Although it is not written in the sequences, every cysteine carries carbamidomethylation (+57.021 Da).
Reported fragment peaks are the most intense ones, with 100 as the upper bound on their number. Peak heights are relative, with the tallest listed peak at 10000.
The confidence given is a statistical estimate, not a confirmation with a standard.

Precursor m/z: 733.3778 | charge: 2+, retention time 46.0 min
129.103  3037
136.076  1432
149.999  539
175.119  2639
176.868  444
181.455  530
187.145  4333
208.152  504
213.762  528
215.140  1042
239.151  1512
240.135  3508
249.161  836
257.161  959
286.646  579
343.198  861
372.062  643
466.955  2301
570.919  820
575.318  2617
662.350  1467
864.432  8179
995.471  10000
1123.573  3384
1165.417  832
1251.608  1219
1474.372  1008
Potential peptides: {"TLQKMMASGLTER": 0.99}
Molecular formula: C60H108N18O20S2
Monoisotopic mass: 1464.7429 Da
Mass error: -1.2 ppm
Protein: ATP-binding cassette sub-family F member 2 (ABCF2, Q9UG63)
Position in protein: 362-374
Taxon: Homo sapiens
Neutral mass: 1464.741 Da
Stretches of unproven order: T1-L2, M6-A7, G9-E12
Assigned peaks:
* 175.119 = y1
* 187.145 = a2
* 215.140 = b2
* 257.161 = int QK
* 343.198 = b3
* 575.318 = y5
* 662.350 = y6
* 864.432 = y8
* 995.471 = y9
* 1123.573 = y10
* 1251.608 = y11

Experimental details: Biological source: Homo sapiens. Proteins were cut into peptides with trypsin. The fragmentation method was HCD.